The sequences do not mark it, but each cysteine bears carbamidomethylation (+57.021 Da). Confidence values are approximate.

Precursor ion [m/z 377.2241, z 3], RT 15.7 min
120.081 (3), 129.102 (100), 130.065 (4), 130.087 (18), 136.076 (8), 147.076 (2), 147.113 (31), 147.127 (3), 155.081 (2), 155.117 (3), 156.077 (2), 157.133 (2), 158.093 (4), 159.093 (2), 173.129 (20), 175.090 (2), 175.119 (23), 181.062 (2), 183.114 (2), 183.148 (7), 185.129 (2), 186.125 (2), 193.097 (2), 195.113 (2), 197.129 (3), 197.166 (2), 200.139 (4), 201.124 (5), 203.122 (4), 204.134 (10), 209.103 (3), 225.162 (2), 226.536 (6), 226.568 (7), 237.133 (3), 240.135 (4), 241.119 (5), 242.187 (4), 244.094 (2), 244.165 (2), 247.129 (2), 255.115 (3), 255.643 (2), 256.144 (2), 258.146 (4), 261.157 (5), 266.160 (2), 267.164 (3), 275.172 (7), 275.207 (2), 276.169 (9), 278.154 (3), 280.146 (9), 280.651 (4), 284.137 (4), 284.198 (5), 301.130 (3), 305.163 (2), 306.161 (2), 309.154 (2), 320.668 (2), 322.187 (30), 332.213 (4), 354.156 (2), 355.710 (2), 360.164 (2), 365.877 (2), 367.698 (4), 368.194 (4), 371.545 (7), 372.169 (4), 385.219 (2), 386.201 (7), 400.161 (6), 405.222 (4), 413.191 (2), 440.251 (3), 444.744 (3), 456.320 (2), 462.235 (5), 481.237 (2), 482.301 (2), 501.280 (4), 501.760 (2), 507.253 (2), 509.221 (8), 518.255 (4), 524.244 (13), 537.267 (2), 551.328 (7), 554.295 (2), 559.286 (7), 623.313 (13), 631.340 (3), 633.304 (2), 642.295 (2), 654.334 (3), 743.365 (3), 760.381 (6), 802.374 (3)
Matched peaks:
129.102,y1-H2O
130.087,y1-NH3
147.113,y1
186.125,y2-H2O
204.134,y2
225.162,b2-NH3
242.187,b2
258.146,y3-NH3
275.172,y3
355.710,b6-NH3++
371.545,p-NH3+++
385.219,y4-H2O
386.201,y4-NH3
444.744,y8++
482.301,b4-NH3
501.280,y9++
518.255,y5
631.340,y6
743.365,y7-NH3
760.381,y7
Proposed sequence: KLKELDQAGK
Estimated confidence: confident
Modifications: none
Molecular formula: C49H88N14O16
Mass error: +0.2 ppm
Backbone bonds with an ion: 8 of 9
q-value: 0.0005
Protein: Transcriptional regulator with HTH domain and aminotransferase domain (Ferpe_0343, H9UAE1)
Protein positions: 161-170
Taxon: Fervidobacterium pennivorans
Order taken from the database: D6-Q7

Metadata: organism=Fervidobacterium pennivorans DSM 9078. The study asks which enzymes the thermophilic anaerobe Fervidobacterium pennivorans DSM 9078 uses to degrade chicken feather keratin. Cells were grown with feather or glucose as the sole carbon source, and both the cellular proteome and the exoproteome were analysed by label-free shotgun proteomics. Sample conditions: strain: DSM 9078; genome: CP003260. The protease here was trypsin. Tandem mass spectra were obtained on Orbitrap Exploris 480.